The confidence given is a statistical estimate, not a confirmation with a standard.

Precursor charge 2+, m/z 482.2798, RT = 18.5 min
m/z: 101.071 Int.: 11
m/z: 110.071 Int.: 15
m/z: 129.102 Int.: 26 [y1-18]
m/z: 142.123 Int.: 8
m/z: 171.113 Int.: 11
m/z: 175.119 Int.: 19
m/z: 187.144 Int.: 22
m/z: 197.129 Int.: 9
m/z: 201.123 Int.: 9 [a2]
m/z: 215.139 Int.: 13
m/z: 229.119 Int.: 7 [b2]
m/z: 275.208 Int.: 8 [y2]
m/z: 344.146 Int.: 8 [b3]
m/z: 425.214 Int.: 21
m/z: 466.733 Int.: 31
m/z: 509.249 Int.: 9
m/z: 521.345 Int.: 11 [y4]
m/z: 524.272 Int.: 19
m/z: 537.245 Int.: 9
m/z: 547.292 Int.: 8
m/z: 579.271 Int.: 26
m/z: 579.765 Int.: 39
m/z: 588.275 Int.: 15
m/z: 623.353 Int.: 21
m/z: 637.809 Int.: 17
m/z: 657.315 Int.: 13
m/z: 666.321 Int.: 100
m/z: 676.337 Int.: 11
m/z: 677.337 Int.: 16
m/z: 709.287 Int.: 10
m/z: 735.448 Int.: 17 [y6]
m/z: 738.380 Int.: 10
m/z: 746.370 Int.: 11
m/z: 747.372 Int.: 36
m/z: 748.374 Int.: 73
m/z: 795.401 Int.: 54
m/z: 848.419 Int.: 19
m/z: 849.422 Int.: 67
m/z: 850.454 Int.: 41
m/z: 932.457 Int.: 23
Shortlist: {"LDDVFVKK": "90%"}
Modified residues: none
Molecular formula: C45H74N10O13
Matched intensity: 10%
Cleavages seen: 4 of 7
Protein match: Band 7 protein (Celly_1324, F0RHB0)
Residues: 127-134
Precursor neutral mass: 962.545 Da
Residues the ladder does not order: L1-D2, F5-V6
Probably mixed in: IGVQDHGDVVSYR [z=3] - b2 171.113, y1 175.119, y3 425.214, y5 623.353, y6 738.380, y7 795.401, y8 932.457

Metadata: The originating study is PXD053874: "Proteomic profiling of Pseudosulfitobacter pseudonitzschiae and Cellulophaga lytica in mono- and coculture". Species listed for the study: Cellulophaga lytica and Pseudosulfitobacter pseudonitzschiae. The sample: material: cells from agar colonies; medium: RMAR agar (1.2% agar). The digestion used trypsin. Fragmentation by HCD; spectra measured on Orbitrap Exploris 480.